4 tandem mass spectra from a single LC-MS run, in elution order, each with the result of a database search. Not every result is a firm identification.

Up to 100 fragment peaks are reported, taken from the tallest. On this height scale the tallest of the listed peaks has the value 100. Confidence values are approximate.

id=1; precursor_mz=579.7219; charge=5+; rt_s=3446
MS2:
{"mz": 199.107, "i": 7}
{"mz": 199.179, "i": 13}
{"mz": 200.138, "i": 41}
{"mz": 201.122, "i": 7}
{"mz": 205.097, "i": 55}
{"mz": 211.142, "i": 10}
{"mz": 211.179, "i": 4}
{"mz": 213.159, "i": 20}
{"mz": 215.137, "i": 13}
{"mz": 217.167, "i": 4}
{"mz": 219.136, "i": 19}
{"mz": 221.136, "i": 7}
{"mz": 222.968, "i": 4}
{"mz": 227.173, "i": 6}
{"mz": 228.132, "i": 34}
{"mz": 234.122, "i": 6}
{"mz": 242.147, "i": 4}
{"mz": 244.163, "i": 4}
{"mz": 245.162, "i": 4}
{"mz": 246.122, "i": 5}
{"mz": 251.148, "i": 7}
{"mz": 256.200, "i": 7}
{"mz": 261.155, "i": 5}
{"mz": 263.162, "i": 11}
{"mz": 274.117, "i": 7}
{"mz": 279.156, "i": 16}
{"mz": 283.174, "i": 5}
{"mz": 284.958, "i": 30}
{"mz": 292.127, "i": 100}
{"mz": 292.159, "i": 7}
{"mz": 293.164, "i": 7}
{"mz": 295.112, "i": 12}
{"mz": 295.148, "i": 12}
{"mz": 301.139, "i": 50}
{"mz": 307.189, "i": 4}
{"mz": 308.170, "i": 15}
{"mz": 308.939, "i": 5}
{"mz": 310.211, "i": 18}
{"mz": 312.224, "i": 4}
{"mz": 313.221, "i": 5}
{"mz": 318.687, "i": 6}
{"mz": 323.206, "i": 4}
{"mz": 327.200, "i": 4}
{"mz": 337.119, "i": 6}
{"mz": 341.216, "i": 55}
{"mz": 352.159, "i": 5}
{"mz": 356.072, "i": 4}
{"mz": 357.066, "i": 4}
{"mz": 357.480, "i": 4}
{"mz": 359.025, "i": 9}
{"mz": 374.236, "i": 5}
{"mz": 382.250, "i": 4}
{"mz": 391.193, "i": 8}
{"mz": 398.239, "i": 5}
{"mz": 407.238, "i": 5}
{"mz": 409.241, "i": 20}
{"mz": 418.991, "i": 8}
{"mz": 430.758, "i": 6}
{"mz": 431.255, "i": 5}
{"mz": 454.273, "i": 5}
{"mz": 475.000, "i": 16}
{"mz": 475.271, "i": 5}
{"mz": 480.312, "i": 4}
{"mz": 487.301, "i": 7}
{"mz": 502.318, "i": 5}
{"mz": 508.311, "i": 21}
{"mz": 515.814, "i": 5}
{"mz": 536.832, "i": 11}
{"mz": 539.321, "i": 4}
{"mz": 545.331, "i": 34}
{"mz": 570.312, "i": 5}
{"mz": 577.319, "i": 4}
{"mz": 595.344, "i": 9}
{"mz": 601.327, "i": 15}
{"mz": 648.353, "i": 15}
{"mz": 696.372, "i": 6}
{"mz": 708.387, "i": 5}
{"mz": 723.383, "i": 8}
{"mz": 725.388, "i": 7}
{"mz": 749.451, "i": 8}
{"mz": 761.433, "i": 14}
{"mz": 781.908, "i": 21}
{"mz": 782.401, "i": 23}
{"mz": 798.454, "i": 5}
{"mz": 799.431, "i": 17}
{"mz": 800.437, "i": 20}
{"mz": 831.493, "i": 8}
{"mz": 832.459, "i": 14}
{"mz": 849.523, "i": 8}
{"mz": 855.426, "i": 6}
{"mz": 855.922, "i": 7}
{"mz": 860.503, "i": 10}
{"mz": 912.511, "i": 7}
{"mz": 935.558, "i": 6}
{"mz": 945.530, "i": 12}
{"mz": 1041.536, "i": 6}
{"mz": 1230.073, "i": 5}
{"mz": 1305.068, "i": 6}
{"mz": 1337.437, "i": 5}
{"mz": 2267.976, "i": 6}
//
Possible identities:
#1 LH(cam)VDPENFRLLGNM(ox)IVIVLGHHLGK (confidence 15%)
#2 (cam)-LHVDPENFRLLGNM(ox)IVIVLGHHLGK (confidence 15%)
The doubt is over which residue is modified.
Matched peaks (first sequence): {"781.908": "b13^2+", "308.170": "b2", "648.353": "y6", "761.433": "y7", "536.832": "y10^2+", "860.503": "y8", "855.922": "b14^2+ isotope", "487.301": "y9^2+", "696.372": "b11^2+", "430.758": "y8^2+", "855.426": "b14^2+", "407.238": "b3", "454.273": "y4"}

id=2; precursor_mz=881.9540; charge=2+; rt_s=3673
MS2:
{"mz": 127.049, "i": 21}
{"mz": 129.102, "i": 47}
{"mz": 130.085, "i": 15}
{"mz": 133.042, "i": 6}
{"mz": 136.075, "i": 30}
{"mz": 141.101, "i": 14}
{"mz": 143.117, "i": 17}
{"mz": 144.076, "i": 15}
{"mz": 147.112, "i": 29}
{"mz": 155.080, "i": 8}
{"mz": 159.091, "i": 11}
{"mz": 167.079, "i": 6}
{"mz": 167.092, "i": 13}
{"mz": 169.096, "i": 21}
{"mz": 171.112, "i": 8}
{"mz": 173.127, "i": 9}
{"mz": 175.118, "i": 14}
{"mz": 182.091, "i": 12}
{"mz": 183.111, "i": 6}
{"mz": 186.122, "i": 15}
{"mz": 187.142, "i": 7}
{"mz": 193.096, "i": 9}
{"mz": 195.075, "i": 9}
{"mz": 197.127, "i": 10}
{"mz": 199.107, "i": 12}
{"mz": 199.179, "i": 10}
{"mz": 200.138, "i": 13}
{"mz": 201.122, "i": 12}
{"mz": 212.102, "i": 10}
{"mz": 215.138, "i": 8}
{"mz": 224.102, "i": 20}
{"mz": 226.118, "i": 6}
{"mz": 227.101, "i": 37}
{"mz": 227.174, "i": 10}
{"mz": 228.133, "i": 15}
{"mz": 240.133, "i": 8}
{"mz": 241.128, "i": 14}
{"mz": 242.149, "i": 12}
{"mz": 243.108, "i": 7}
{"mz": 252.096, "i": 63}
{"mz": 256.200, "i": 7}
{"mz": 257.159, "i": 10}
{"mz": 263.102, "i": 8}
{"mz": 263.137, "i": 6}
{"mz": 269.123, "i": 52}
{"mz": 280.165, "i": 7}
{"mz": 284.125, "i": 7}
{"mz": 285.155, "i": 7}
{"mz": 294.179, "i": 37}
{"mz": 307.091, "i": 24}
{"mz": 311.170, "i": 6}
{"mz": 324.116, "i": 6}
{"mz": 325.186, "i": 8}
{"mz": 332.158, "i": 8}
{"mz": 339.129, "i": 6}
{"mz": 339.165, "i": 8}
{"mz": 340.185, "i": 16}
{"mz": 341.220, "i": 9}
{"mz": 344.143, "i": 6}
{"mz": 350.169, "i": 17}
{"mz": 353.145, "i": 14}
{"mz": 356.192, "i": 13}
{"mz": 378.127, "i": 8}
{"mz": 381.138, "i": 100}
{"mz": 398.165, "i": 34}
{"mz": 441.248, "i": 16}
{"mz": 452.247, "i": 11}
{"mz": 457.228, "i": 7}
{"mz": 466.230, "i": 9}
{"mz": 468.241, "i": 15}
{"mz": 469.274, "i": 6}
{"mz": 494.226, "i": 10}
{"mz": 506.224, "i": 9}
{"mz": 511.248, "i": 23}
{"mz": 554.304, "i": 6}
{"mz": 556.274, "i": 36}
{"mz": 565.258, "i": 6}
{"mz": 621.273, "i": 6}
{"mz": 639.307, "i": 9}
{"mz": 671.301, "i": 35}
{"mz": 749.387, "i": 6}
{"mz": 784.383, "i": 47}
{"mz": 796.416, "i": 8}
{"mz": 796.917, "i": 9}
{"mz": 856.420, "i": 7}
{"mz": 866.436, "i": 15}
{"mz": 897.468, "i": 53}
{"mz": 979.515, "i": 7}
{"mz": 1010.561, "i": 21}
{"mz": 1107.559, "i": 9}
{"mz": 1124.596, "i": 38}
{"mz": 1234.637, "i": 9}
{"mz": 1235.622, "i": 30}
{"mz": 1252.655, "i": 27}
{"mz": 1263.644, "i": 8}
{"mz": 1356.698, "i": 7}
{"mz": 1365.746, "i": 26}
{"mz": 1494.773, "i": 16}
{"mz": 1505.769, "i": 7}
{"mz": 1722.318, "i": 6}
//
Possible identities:
#1 (cam)-NPELQNLLLDDFFK (confidence 40%)
Matched peaks: {"381.138": "b3-NH3", "252.096": "b2-NH3", "897.468": "y7", "269.123": "b2", "784.383": "y6", "129.102": "y1-H2O", "1124.596": "y9", "294.179": "y2", "227.101": "internal PE", "556.274": "y4", "671.301": "y5", "398.165": "b3", "1235.622": "y10-NH3", "147.112": "y1", "1252.655": "y10", "1365.746": "y11", "511.248": "b4", "1494.773": "y12", "441.248": "y3", "340.185": "internal PEL", "144.076": "a1", "130.085": "y1-NH3", "866.436": "b7", "228.133": "internal NL", "468.241": "internal PELQ", "241.128": "a2", "356.192": "internal LQN", "200.138": "internal NL-CO", "242.149": "internal LQ", "199.107": "internal PE-CO", "199.179": "internal LL-CO", "227.174": "internal LL", "494.226": "b4-NH3", "1234.637": "y10-H2O", "796.917": "y13^2+ isotope", "639.307": "b5", "1107.559": "y9-NH3", "263.102": "internal DF", "378.127": "internal DDF", "796.416": "y13^2+", "457.228": "internal LLDD", "243.108": "internal QN", "979.515": "b8", "344.143": "internal LDD", "469.274": "internal LQNL"}

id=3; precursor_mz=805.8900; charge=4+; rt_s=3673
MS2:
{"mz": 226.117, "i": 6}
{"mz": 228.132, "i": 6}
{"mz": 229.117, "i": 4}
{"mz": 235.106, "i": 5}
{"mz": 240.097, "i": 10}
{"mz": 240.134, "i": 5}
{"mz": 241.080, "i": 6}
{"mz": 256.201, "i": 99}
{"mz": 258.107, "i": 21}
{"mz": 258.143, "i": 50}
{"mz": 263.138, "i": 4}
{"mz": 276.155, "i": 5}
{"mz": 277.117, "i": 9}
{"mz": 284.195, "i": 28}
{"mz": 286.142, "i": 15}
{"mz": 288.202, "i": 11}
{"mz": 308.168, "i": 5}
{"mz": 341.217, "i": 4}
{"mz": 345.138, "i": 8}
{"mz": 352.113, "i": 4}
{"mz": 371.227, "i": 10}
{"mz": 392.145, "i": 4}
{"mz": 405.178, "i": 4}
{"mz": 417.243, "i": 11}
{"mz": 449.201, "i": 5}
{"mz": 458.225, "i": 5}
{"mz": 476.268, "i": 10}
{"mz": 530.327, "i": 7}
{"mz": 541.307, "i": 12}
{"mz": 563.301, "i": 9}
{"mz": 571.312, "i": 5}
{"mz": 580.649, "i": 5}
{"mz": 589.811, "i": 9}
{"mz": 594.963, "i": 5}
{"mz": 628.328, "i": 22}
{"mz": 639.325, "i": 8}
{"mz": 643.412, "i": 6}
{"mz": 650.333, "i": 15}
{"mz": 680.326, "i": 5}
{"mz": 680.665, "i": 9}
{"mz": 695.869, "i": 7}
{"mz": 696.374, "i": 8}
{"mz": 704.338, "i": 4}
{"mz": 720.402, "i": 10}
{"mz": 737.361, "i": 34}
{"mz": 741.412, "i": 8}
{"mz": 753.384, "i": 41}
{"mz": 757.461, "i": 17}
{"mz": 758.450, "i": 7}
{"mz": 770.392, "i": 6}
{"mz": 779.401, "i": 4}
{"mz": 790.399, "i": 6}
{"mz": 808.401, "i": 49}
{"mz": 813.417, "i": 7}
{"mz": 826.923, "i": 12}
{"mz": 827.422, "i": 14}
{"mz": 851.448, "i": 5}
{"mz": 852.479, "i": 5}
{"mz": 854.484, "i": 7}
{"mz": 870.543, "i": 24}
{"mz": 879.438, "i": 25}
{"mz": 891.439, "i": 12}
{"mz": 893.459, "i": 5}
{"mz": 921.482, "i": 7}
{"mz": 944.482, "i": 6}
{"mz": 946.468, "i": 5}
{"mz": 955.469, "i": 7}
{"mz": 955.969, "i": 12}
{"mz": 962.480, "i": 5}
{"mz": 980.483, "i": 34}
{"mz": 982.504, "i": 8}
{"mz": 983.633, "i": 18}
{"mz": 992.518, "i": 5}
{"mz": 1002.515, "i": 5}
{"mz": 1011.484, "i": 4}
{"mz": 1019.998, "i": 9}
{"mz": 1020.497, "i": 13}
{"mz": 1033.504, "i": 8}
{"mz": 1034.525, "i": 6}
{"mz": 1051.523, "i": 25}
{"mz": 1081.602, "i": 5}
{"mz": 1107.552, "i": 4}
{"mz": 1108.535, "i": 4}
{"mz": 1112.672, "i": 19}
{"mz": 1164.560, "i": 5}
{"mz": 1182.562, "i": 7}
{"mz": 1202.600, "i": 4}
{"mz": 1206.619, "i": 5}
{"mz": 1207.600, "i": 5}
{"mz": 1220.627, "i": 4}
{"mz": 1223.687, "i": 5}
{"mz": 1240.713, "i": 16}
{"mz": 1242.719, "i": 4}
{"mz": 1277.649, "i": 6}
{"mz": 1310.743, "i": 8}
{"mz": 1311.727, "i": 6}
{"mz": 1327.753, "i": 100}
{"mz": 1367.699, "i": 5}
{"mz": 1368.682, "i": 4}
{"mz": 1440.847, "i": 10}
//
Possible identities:
#1 (cam)-DIKEKLC(cam)YVALDFEQEMATAASSSSLEK (confidence 50%)
#2 DIKE(cam)KLC(cam)YVALDFEQEMATAASSSSLEK (confidence 5%)
The doubt is over which residue is modified.
Matched peaks (first sequence): {"258.143": "a2", "808.401": "y8", "753.384": "b12^2+", "980.483": "y10", "737.361": "y7", "284.195": "internal VAL", "879.438": "y9", "1051.523": "y11", "650.333": "y6", "286.142": "b2", "827.422": "b13^2+ isotope", "1020.497": "b16^2+ isotope", "891.439": "b14^2+", "955.969": "b15^2+ isotope", "826.923": "b13^2+", "371.227": "y3-H2O", "476.268": "y4", "563.301": "y5", "1019.998": "b16^2+", "680.665": "b16^3+ isotope", "1033.504": "y11-H2O", "696.374": "b11^2+ isotope", "639.325": "b10^2+", "695.869": "b11^2+", "1182.562": "y12", "955.469": "b15^2+", "1277.649": "b10", "944.482": "b7", "790.399": "y8-H2O", "276.155": "y2", "962.480": "y10-H2O", "680.326": "b16^3+", "1164.560": "y12-H2O", "946.468": "b15-H2O^2+", "1206.619": "b9", "405.178": "internal FEQ", "1011.484": "b16-NH3^2+", "392.145": "internal DFE", "263.138": "b4-H2O^2+", "1107.552": "b8"}

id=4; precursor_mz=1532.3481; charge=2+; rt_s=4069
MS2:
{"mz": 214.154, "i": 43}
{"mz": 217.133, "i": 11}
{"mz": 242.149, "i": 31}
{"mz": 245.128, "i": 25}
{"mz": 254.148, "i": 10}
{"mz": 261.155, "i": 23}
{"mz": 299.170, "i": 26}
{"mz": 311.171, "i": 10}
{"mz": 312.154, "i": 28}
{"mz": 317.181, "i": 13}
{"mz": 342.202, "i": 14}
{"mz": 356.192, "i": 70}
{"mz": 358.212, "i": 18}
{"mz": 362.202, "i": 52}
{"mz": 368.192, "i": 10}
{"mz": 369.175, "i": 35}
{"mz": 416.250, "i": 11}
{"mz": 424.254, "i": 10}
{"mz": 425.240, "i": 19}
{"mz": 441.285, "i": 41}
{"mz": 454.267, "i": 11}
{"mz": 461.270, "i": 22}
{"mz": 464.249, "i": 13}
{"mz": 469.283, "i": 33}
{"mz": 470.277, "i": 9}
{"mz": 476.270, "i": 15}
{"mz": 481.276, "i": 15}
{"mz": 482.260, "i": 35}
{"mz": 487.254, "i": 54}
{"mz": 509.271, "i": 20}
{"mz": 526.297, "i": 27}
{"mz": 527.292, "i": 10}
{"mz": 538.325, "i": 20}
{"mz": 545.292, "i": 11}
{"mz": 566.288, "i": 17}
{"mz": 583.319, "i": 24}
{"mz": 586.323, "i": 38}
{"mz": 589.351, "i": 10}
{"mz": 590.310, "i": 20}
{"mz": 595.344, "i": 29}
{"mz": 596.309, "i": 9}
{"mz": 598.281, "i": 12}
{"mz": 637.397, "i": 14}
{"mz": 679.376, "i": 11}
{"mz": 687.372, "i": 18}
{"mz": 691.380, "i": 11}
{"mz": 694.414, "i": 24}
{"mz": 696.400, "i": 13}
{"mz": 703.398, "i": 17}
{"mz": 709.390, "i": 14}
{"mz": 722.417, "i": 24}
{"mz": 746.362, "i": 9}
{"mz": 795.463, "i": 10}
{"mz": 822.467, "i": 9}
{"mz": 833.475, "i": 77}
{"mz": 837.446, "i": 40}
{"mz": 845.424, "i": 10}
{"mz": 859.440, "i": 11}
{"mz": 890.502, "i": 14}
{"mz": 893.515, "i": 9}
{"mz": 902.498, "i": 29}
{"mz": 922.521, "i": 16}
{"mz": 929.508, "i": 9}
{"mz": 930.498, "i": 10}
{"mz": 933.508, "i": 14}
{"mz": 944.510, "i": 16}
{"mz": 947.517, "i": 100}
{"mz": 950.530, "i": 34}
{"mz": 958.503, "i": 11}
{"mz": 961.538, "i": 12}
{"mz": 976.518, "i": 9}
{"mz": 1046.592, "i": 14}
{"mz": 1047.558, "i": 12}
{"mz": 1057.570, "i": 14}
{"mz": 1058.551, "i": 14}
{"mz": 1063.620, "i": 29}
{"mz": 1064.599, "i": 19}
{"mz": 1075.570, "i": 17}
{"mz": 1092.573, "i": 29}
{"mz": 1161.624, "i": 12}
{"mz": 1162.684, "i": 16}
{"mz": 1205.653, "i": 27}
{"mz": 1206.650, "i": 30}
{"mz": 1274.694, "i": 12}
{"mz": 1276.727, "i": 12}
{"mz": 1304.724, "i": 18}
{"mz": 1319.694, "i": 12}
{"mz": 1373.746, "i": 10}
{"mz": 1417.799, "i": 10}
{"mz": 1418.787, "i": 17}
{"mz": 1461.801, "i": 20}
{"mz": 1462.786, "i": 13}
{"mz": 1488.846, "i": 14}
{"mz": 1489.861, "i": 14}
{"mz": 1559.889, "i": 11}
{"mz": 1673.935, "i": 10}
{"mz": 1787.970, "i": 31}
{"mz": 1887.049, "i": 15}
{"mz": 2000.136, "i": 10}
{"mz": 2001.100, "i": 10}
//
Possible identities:
#1 IQVRLGEHNINVLEGNEQFVNSAKIIK picked at isotope +1 (confidence 55%)
Matched peaks: {"214.154": "a2", "242.149": "b2", "933.508": "b8", "1276.727": "y11", "1047.558": "b9", "1274.694": "b11", "958.503": "b17^2+", "1373.746": "b12"}

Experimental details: Sample conditions: material: lung. The proteins underwent trypsin digestion. Fragment ions were generated by HCD.